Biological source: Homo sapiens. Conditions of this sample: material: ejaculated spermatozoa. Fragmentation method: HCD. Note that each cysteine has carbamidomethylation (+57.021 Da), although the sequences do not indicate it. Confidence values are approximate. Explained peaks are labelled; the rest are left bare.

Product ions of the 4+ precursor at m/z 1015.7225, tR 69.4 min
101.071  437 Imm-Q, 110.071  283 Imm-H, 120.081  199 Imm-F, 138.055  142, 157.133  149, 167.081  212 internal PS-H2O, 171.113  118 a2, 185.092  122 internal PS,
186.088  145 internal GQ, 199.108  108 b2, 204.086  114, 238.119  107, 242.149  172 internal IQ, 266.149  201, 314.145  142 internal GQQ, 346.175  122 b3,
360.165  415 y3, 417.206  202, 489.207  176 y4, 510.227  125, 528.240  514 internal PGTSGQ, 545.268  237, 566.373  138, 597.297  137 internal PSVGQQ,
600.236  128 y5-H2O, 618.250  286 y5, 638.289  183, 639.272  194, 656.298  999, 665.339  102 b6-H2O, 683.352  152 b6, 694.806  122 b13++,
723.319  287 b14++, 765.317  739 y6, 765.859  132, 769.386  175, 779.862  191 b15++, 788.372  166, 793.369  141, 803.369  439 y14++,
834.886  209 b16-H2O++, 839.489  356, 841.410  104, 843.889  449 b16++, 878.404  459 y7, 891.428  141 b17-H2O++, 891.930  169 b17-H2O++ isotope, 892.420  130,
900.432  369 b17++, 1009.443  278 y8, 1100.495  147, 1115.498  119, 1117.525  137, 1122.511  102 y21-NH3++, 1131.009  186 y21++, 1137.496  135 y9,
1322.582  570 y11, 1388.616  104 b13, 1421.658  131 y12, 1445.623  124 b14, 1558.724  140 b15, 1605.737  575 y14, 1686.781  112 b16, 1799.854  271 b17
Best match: TPFVTHPGYDTGN(+0.98)GIQLPGTSGQQPSVGQQMIFEEHGF
Probability correct: 99%
Runners-up: none
Mods: deamidation on N13; Formula: C180H263N47O59S; Theoretical neutral mass: 4058.8745 Da; Share of listed intensity explained: 70%; Protein match: Fibronectin (FN1, P02751); Neutral mass: 4058.861 Da; Residues the ladder does not order: T1-P2, V4-H6, P7-N13, P18-Q24, P25-S26, G28-Q29, H36-F38